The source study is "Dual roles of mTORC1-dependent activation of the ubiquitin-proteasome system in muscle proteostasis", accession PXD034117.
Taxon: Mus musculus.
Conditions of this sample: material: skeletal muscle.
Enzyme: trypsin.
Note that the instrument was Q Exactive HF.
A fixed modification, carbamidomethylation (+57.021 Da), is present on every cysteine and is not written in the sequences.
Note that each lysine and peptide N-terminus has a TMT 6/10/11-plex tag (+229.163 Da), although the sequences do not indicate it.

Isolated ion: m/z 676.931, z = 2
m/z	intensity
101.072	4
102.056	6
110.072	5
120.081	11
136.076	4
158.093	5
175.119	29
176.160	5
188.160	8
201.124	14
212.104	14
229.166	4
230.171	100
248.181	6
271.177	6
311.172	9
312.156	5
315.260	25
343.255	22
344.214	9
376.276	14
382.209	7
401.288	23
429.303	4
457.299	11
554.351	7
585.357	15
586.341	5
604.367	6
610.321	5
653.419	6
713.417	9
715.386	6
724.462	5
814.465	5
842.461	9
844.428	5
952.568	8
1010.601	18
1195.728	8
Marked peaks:
175.12,y1
401.29,y3
1010.60,y9
343.26,b1
554.35,b3
653.42,b4
724.46,b5
952.57,b7
158.09,y1-NH3
271.18,y2-NH3
315.26,a1
311.17,int(PNV)
382.21,int(PNVA)
610.32,int(PNVALD)
230.17,tag ion
Assignment: LPNVALDLLR
Certainty: 99%
Next best: none
Modifications: only the fixed ones
Source protein: Myb-binding protein 1A (Mybbp1a, Q7TPV4)
Order not shown by the fragments: P2-N3, L6-D7